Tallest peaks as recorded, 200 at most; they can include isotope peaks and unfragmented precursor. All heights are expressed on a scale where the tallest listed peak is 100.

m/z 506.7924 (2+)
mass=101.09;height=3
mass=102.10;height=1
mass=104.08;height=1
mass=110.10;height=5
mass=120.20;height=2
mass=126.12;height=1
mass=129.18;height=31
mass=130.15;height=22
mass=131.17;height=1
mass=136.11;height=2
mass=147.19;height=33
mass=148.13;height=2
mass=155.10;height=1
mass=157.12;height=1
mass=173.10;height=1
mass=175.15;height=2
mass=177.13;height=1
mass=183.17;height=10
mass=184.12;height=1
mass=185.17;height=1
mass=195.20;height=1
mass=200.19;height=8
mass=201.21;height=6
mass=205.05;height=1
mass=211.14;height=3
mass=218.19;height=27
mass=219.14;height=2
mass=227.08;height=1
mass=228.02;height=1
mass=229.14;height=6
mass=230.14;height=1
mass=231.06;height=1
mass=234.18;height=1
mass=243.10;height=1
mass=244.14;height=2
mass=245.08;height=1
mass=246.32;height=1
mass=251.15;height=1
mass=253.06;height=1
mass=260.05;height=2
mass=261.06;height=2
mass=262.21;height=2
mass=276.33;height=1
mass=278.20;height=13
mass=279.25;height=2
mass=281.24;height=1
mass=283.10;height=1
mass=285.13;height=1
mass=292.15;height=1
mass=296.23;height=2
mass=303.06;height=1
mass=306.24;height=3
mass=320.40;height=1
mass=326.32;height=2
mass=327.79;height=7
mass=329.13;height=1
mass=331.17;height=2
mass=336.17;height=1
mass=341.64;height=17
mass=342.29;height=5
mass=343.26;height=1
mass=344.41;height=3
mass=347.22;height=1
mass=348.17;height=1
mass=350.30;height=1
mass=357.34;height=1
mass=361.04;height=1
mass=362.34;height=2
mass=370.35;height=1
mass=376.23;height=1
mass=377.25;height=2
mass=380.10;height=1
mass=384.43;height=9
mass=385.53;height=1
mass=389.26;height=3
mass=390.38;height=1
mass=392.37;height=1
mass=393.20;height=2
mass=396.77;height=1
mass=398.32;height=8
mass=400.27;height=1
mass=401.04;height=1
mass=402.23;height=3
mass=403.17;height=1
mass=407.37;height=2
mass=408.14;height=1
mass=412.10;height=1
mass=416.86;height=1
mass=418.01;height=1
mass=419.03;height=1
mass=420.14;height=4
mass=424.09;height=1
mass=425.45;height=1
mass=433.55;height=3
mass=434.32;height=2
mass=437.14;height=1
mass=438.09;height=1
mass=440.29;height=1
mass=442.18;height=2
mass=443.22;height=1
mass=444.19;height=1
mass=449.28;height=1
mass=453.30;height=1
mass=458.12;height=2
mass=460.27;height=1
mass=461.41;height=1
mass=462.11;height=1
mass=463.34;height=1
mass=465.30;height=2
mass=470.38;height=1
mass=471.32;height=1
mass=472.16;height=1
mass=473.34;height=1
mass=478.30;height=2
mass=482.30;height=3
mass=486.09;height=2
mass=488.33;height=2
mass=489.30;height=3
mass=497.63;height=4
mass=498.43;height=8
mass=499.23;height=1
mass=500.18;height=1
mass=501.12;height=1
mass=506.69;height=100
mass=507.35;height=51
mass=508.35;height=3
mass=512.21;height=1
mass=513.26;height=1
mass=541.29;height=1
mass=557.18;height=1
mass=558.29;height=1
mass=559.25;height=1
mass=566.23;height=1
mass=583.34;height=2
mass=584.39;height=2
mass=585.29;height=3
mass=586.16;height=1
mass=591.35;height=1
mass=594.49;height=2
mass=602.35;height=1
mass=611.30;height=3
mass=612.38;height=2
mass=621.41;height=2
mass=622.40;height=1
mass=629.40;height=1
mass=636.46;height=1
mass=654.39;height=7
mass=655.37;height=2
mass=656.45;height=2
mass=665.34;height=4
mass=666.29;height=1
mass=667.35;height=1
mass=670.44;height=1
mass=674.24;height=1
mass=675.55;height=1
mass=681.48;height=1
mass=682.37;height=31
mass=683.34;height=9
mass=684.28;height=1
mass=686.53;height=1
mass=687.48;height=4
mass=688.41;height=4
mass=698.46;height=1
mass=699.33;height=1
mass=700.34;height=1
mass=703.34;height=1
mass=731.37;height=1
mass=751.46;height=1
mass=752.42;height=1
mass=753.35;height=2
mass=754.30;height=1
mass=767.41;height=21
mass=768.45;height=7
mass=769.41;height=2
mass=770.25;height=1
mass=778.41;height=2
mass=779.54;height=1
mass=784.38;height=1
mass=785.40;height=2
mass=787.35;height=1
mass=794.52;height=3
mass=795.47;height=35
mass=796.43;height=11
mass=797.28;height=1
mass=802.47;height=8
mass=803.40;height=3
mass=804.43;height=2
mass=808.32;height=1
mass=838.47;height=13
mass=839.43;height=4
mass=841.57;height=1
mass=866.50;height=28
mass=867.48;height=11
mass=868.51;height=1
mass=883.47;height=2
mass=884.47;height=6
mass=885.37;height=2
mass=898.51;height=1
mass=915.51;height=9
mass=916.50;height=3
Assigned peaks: {"147.19": "y(1)+ +K", "218.19": "y(2)+ +A", "687.48": "y(6)+", "344.41": "y(6)++", "802.47": "y(7)+ +D", "915.51": "y(8)+ +L", "211.14": "b(2)+ +PL", "482.30": "b(4)+ +DR", "611.30": "b(5)+ +E", "682.37": "b(6)+ +A", "795.47": "b(7)+ +I", "398.32": "b(7)++", "866.50": "b(8)+ +A", "129.18": "y(1)-H2O+", "200.19": "y(2)-H2O+", "465.30": "b(4)-NH3+", "665.34": "b(6)-NH3+", "183.17": "a(2)+", "654.39": "a(6)+", "666.29": "b(6)-NH3+ M+1", "683.34": "b(6)+ M+1", "796.43": "b(7)+ M+1", "803.40": "y(7)+ M+1", "867.48": "b(8)+ M+1", "916.50": "y(8)+ M+1"}
Candidates:
1) PLDREAIAK: 0.99
Formula: C44H77N13O14
Calculated mass: 1011.5713 Da
Precursor error: -1.0 ppm
Share of listed intensity explained: 36%
Specificity: one end was not made by the enzyme

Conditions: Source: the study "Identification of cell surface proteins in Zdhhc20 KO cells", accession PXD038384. The sample analysed here came from Mus musculus. Experimental condition: material: pancreatic cancer cells; genotype: wild type (parental); extract: cell surface biotinylation enrichment. enzyme=trypsin. MS2 spectra: HCD, acquired on Orbitrap Fusion Lumos. MS2 resolution: low (0.5 m/z tolerance).